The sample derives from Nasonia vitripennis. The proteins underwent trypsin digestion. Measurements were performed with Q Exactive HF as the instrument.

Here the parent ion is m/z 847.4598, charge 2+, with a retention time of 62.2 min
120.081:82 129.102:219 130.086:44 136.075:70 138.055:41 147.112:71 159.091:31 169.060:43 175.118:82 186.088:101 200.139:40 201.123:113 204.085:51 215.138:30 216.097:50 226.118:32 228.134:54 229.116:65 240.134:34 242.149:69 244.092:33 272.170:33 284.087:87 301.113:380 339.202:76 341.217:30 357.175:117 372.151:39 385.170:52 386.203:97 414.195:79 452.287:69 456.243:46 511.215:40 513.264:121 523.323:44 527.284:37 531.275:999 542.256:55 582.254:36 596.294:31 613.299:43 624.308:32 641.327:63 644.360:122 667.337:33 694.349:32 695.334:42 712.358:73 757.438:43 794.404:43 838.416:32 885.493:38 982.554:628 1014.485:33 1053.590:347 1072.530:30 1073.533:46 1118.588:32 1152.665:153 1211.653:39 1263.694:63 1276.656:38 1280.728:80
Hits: {"GQDIQVAPGAIIPGTEK": "99%"}
Elemental formula: C74H124N20O25
Calculated monoisotopic mass: 1692.9046 Da
Precursor mass error: +0.2 ppm
Matched intensity: 82%
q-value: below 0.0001
Order not fixed by the main ion series: G1-Q2, G9-A10, P13-E16
What each peak is:
* 129.102 = y1-H2O
* 130.086 = y1-NH3
* 147.112 = y1
* 169.060 = b2-NH3
* 186.088 = b2
* 200.139 = internal QV-CO
* 201.123 = internal DI-CO
* 216.097 = internal QD-CO
* 226.118 = internal APG
* 228.134 = internal QV
* 229.116 = internal DI
* 242.149 = internal IQ
* 244.092 = internal QD
* 284.087 = b3-NH3
* 301.113 = b3
* 339.202 = internal PGAI
* 341.217 = internal IQV
* 357.175 = internal QDI
* 385.170 = internal PGTE
* 386.203 = a4
* 414.195 = b4
* 452.287 = internal PGAII
* 456.243 = internal DIQV
* 513.264 = y5-H2O
* 531.275 = y5
* 542.256 = b5
* 624.308 = b6-NH3
* 641.327 = b6
* 644.360 = y6
* 694.349 = b7-H2O
* 695.334 = b7-NH3
* 712.358 = b7
* 757.438 = y7
* 885.493 = y9
* 982.554 = y10
* 1053.590 = y11
* 1152.665 = y12
* 1263.694 = y13-NH3
* 1280.728 = y13